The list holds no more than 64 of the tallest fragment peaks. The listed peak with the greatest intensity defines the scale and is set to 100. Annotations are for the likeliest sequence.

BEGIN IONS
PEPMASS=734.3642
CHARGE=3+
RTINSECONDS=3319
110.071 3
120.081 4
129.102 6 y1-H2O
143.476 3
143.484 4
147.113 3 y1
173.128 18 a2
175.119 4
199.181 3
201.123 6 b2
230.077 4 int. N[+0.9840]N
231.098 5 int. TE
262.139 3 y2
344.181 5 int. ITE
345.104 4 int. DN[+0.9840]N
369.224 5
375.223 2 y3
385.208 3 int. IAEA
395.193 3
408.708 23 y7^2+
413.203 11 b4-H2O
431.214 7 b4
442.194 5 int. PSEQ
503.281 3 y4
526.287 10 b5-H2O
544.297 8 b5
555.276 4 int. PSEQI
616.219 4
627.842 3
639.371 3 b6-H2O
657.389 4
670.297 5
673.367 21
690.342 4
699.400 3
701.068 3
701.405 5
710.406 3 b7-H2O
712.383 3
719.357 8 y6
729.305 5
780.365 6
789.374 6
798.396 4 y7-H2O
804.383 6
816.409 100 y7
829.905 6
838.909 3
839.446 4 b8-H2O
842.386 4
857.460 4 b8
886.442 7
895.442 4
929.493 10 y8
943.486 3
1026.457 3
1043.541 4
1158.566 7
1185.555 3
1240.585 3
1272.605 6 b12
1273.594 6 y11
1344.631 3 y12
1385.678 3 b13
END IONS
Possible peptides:
* SITEIIAEADN[+0.9840]NIPSEQIDK	medium
* SITEIIAEADNN[+0.9840]IPSEQIDK	very low
From protein: Condensin complex subunit 1 (dpy-28, Q9U2M1)
Protein positions: 47-66

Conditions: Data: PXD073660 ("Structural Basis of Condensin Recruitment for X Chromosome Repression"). The specimen is from Caenorhabditis elegans. Recorded for this sample: treatment: BS3 cross-linking; dose: 0.5 mM BS3; extract: in-gel trypsin digest of cross-linked bands. The proteins underwent trypsin digestion. Spectra from Orbitrap Ascend.